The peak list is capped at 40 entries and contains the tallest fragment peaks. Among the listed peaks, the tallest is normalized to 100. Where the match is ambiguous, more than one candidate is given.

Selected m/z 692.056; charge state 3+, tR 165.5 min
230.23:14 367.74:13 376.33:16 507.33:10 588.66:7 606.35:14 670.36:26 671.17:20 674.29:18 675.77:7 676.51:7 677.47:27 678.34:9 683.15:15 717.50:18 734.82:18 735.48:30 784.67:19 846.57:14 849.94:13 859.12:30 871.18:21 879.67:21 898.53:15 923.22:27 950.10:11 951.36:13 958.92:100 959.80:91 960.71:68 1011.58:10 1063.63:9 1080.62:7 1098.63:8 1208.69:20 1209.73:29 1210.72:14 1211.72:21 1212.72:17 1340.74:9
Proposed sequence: [+229.1629]-SW[+3.9949]VEYLSLETTRK[+229.1629] (0.90)
Chemical formula: C88[13C]8H154N20[15N]2O28
Calculated mass: 2073.1512 Da
Backbone bonds with an ion: 10 of 12
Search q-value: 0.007
Organism: Mus musculus
Precursor neutral mass: 2073.146 Da
Order taken from the database: T10-R12
Fragment annotation:
mz,ion
376.33,y1
367.74,y4 2+
1063.63,y7
670.36,y9 2+
734.82,y10 2+
784.67,y11 2+
879.67,y12 2+
507.33,b2
735.48,b4
898.53,b5
1011.58,b6
1098.63,b7
1211.72,b8
1340.74,b9
849.94,b12 2+
846.57,y5-NH3
1080.62,b7-H2O
606.35,b3 or b8 2+
717.50,y4-NH3 or b4-H2O
1212.72,b8 M+1

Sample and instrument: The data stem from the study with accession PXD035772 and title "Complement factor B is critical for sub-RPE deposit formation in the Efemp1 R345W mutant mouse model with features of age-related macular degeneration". Derived from Mus musculus. Enzymatic digestion was performed using trypsin. Instrument and fragmentation method: Orbitrap Fusion Lumos, CID. Fragment m/z values are accurate only to about 0.5.